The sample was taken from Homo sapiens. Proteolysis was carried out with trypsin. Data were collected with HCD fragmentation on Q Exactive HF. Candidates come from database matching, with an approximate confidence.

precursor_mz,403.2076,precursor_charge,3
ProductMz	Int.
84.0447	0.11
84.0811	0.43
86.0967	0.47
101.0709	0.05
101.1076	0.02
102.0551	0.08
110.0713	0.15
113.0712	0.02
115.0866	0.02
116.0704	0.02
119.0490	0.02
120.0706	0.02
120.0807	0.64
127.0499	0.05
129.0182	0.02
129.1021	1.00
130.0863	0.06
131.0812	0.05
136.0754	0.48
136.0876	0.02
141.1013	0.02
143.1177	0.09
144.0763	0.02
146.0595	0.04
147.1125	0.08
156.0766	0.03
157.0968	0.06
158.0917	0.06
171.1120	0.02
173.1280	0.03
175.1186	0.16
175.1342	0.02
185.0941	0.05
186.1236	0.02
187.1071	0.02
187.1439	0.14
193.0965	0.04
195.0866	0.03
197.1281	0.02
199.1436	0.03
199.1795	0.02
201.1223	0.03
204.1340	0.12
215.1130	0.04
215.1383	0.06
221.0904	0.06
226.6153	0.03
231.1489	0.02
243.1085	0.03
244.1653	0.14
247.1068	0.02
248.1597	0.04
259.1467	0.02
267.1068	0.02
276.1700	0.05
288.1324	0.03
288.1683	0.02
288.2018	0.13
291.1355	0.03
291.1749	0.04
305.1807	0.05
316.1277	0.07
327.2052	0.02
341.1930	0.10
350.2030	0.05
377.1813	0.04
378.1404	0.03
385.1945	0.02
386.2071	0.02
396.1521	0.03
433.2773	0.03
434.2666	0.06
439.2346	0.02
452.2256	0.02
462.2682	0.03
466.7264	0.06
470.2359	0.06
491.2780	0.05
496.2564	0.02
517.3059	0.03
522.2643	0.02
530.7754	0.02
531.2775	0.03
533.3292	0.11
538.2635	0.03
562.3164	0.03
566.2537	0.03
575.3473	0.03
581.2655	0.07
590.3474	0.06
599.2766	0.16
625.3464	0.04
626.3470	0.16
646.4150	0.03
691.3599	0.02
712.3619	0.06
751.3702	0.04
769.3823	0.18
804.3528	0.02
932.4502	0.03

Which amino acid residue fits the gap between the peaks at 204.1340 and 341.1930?
The residue mass of histidine (H) is 137.0589, which matches the gap of 137.0590.

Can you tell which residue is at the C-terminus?
Residue: lysine (K).

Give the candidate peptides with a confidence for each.
1) FKYGIEEHGK: 0.99

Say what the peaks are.
84.04 -> immonium E-H2O | 84.08 -> immonium K-NH3 | 86.10 -> immonium L/I | 101.11 -> immonium K | 102.06 -> immonium E | 110.07 -> immonium H | 120.08 -> immonium F | 129.10 -> y1-H2O | 130.09 -> y1-NH3 | 136.08 -> immonium Y | 147.11 -> y1 | 186.12 -> y2-H2O | 187.11 -> y2-NH3 | 204.13 -> y2 | 226.62 -> y4-H2O(2+) | 259.15 -> b2-NH3 | 276.17 -> b2 | 291.14 -> y5-H2O(2+) | 341.19 -> y3 | 378.14 -> internal EEH-H2O | 385.19 -> y7(2+) | 396.15 -> internal EEH | 439.23 -> b3 | 452.23 -> y4-H2O | 462.27 -> internal KYGI | 466.73 -> y8(2+) | 470.24 -> y4 | 496.26 -> b4 | 522.26 -> y9-NH3(2+) | 530.78 -> y9(2+) | 531.28 -> y9(2+) 13C | 581.27 -> y5-H2O | 599.28 -> y5 | 712.36 -> y6 | 751.37 -> y7-H2O | 769.38 -> y7 | 932.45 -> y8

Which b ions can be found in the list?
b2, b3 and b4.

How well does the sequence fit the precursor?
With a calculated m/z of 403.2084, the error comes to -1.9 ppm.

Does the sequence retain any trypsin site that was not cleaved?
The peptide has 1, after K2.

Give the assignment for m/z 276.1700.
m/z 276.1700 is labelled b2, which refers to the first 2 residues (FK), charge 1+.